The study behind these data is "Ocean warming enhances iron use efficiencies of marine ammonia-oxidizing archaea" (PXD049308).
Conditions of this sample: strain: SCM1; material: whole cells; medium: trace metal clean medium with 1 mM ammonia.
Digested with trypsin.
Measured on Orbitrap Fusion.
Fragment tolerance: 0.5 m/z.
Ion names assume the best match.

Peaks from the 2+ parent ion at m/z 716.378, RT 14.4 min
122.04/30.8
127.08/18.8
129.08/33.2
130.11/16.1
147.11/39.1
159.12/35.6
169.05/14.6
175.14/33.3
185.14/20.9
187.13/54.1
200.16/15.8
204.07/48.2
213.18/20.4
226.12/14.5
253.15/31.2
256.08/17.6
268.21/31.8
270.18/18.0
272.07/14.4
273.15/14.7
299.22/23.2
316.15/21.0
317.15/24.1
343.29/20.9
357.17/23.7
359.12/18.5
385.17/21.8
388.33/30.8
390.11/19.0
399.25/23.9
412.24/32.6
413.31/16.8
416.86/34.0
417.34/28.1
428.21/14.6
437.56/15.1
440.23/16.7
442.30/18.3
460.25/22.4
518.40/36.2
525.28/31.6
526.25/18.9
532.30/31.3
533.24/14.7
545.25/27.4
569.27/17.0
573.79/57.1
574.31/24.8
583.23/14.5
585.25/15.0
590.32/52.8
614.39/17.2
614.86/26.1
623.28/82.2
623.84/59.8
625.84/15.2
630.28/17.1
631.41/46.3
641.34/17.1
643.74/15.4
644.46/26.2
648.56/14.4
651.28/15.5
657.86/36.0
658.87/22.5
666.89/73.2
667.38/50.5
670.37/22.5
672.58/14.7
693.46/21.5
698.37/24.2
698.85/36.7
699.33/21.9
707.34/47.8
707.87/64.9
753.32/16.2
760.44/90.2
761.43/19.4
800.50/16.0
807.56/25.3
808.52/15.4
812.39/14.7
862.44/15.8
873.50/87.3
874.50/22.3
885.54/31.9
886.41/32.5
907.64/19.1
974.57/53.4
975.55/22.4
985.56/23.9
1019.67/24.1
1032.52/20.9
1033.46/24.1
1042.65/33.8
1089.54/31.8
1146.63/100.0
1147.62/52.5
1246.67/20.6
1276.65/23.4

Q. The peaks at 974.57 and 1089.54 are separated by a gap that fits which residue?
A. Gap: 114.97 | Match: aspartate (D) | Residue mass: 115.03

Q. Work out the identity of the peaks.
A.
y1: 175.14
y3: 417.34
y4: 532.30
y5: 631.41
y6: 760.44
y7: 873.50
y8: 974.57
y9: 1089.54
y10: 1146.63
y10 2+: 573.79
y11 2+: 623.28
y12 2+: 666.89
b2: 187.13
b4: 343.29
y3-H2O: 399.25
b2-H2O: 169.05
b3-H2O: 268.21
b5-H2O: 440.23
a2: 159.12
y5-NH3 or y11-H2O 2+: 614.39
precursor-H2O 2+: 707.34
y4 isotope: 533.24
y6 isotope: 761.43
y7 isotope: 874.50
y8 isotope: 975.55
y10 isotope: 1147.62

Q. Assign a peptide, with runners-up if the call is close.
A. VSVGDTIEVDNKR (99%)

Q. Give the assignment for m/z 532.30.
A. The peak at m/z 532.30 is y4: the last 4 residues (DNKR), charge 1+.